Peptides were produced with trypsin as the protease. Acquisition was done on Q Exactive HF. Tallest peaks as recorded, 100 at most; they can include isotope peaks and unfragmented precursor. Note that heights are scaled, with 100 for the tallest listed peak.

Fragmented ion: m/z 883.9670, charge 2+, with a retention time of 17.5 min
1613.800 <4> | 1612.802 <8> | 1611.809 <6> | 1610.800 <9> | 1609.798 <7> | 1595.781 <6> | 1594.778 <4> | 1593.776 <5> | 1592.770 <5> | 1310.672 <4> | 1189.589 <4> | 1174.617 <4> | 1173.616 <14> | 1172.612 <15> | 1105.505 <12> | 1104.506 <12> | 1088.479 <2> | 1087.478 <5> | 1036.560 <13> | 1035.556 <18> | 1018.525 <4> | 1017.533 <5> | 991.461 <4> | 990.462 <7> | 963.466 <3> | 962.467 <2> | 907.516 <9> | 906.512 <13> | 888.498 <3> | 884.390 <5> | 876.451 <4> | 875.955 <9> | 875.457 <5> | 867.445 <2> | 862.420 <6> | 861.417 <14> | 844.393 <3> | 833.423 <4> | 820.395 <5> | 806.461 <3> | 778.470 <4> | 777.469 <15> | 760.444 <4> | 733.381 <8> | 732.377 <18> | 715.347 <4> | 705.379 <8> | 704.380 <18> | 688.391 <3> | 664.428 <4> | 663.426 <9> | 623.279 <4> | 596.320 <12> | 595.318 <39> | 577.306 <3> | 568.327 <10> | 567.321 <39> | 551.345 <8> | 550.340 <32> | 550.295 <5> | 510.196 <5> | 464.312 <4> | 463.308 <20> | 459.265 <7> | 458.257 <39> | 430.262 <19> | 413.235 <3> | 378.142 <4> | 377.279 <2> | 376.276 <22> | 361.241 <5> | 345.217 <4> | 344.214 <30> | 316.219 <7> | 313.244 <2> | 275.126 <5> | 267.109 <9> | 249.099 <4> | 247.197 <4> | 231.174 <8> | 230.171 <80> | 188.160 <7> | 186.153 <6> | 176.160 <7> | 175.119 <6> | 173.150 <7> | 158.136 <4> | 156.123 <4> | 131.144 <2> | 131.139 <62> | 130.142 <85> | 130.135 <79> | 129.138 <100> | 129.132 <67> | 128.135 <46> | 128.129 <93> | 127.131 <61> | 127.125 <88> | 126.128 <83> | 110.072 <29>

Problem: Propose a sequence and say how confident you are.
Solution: [TMT6plex]-NNHHEENISSK[TMT6plex] (99%)

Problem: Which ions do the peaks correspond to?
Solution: y1 (376.28), y2 (463.31), y3 (550.34), y4 (663.43), y5 (777.47), y6 (906.51), y7 (1035.56), y8 (1172.61), b1 (344.21), b2 (458.26), b3 (595.32), b4 (732.38), b5 (861.42), b6 (990.46), b7 (1104.51), y5-NH3 (760.44), y6-H2O (888.50), b3-H2O (577.31), b4-NH3 (715.35), b5-NH3 (844.39), b7-NH3 (1087.48), a1 (316.22), a2 (430.26), a3 (567.32), a4 (704.38), a5 (833.42), a6 (962.47), precursor-NH3++ (875.46), HE-H2O internal (249.10), HE internal (267.11), HH internal (275.13), HEEN internal (510.20), imm. H (110.07), cleaved tag (230.17), reporter (126.13), reporter (127.13), reporter (127.13), reporter (128.13), reporter (128.14), reporter (129.13), reporter (129.14), reporter (130.14), reporter (130.14), reporter (131.14), reporter (131.14), cleaved tag iso1 (231.17), b1 iso1 (345.22), y1 iso1 (377.28), y2 iso1 (464.31), y3 iso1 (551.35), a3 iso1 (568.33), b3 iso1 (596.32), y4 iso1 (664.43), a4 iso1 (705.38), b4 iso1 (733.38), y5 iso1 (778.47), b5 iso1 (862.42), precursor-NH3++ iso1 (875.96), precursor-NH3++ iso2 (876.45), y6 iso1 (907.52), b6 iso1 (991.46), y7 iso1 (1036.56), b7-NH3 iso1 (1088.48), b7 iso1 (1105.51), y8 iso1 (1173.62), y8 iso2 (1174.62)

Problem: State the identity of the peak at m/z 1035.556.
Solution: The peak at m/z 1035.556 is assigned to y7, which represents the last 7 residues (EENISSK), charge 1+.

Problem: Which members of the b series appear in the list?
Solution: b1, b2, b3, b4, b5, b6 and b7.

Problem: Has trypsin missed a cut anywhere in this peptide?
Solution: None.

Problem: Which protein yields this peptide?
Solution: Spectrin alpha chain, non-erythrocytic 1 (Sptan1, P16546), residues 1940 to 1950.